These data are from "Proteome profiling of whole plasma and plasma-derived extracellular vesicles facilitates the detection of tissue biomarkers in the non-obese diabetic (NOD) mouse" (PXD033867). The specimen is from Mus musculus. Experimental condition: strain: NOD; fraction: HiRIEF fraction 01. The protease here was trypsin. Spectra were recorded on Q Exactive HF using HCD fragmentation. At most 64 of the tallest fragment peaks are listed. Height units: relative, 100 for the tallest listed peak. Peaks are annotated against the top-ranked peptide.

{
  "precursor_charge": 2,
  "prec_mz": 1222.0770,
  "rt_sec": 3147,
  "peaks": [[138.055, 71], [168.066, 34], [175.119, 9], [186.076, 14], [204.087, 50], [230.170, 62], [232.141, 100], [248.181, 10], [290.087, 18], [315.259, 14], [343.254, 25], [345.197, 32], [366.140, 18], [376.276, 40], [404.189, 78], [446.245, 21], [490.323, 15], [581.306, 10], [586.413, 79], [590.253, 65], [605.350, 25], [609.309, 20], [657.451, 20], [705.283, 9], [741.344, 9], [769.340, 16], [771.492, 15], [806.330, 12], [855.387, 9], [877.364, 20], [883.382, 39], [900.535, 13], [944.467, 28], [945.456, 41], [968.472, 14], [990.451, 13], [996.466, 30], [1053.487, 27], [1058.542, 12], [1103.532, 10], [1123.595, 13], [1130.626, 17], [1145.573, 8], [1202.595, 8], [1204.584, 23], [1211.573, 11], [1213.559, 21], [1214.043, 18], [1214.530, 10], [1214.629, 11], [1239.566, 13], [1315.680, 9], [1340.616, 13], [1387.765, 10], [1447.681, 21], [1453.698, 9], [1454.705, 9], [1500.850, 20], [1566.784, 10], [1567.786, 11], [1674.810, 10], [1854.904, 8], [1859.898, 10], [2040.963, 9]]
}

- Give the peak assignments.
  175.119 [y1 +R]; 232.141 [y2 +G]; 404.189 [y4 +GD]; 590.253 [y6 +AD]; 705.283 [y7 +D]; 806.330 [y8 +T]; 877.364 [y9 +A]; 990.451 [y10 +L]; 1103.532 [y11 +L]; 1204.584 [y12 +T]; 1447.681 [y14 +GW]; 1674.810 [y16 +NL]; 345.197 [b1 +(+229.16)-D]; 446.245 [b2 +T]; 609.309 [b3 +Y]; 769.340 [b4 +C(+57.02)]; 883.382 [b5 +N]; 996.466 [b6 +L]; 1053.487 [b7 +G]; 1239.566 [b8 +W]; 1340.616 [b9 +T]; 1453.698 [b10 +L]; 1566.784 [b11 +L]; 741.344 [a4]; 855.387 [a5]; 968.472 [a6]; 1211.573 [a8]; 1213.559 [prec-NH3²⁺]; 230.170 [intact tag]; 1454.705 [b10+i]; 1567.786 [b11+i]

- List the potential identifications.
  (+229.16)-DTYC(+57.02)NLGWTLLATDADGDGR
Conf.: 0.99

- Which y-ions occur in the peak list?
  y1, y2, y4, y6, y7, y8, y9, y10, y11, y12, y14 and y16.

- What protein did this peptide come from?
  Phosphatidylinositol-glycan-specific phospholipase D (Gpld1, O70362), residues 503 to 522.

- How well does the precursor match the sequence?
  The mass error is +2.9 ppm, as the calculated m/z is 1222.0735.

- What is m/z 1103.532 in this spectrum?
  The peak at m/z 1103.532 is the ion y11, which here means the last 11 residues (LLATDADGDGR), charge 1+.